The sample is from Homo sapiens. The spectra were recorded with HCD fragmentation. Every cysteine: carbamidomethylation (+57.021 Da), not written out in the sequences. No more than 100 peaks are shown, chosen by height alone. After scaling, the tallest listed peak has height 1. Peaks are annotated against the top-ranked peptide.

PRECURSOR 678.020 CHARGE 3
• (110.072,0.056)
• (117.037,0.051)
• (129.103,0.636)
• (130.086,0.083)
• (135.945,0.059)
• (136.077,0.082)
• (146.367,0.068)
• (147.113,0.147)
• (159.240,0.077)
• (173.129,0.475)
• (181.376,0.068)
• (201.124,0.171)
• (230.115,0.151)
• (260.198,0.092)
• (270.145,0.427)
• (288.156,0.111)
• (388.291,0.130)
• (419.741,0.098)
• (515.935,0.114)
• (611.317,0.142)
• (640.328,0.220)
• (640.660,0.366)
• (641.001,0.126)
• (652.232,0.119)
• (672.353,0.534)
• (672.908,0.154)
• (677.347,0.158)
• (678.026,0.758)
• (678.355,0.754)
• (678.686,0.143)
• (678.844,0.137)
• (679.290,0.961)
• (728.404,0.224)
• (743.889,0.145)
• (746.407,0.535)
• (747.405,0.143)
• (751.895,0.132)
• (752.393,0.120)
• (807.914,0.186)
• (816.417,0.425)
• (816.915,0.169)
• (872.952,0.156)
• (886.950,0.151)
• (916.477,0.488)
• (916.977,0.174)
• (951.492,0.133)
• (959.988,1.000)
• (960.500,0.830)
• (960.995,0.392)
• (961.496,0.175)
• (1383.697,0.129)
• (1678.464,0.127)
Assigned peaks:
- y1, 147.11
- y2, 260.20
- y3, 388.29
- y7, 746.41
- y13++, 751.90
- y14++, 816.42
- y15++, 872.95
- y16++, 916.48
- y16+++, 611.32
- y17++, 959.99
- b2, 201.12
- b3, 288.16
- y1-H2O, 129.10
- y1-NH3, 130.09
- b3-H2O, 270.15
- b6-H2O, 640.33
- a2, 173.13
- parent+++, 678.03
- parent+++ M+1, 678.36
- parent+++ M+2, 678.69
- y7 M+1, 747.41
- y13++ M+1, 752.39
- y14++ M+1, 816.92
- y16++ M+1, 916.98
Peptide matches: {"ISSIEQKEENKGGEDKLK": 0.90}
Modified residues: none; Calculated mass: 2031.0484 Da; Explained intensity: 57%; Bonds covered: 9 of 17; Taxon: Homo sapiens; Observed mass: 2031.038 Da; Residues whose order the peaks leave open: Q6-K11, G12-D15